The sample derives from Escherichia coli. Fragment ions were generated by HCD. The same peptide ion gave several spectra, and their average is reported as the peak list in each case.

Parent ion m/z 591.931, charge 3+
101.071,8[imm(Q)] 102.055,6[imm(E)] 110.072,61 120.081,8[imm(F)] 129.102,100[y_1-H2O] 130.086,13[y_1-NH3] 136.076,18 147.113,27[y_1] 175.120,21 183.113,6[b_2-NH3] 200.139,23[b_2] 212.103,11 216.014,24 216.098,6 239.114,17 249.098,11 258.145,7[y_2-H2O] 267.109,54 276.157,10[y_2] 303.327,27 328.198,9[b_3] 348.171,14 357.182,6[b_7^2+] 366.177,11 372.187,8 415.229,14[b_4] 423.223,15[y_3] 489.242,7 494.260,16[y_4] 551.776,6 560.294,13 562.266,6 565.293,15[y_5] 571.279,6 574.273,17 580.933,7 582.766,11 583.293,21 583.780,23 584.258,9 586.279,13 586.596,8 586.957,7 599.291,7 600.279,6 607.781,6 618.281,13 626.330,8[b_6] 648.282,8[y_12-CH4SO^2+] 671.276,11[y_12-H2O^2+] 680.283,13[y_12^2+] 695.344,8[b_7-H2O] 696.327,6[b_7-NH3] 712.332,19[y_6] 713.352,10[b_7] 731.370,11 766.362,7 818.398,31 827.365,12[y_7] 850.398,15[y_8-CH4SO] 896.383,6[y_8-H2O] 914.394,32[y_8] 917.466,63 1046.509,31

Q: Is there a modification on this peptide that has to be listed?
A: Yes. To be listed: oxidation on M8 and oxidation on M11.

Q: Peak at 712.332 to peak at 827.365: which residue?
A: The interval measures 115.033 and matches aspartate (D), residue mass 115.027.

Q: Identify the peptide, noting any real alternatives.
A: AKQSPNSM[+15.9949]SDM[+15.9949]AAFEK (0.99)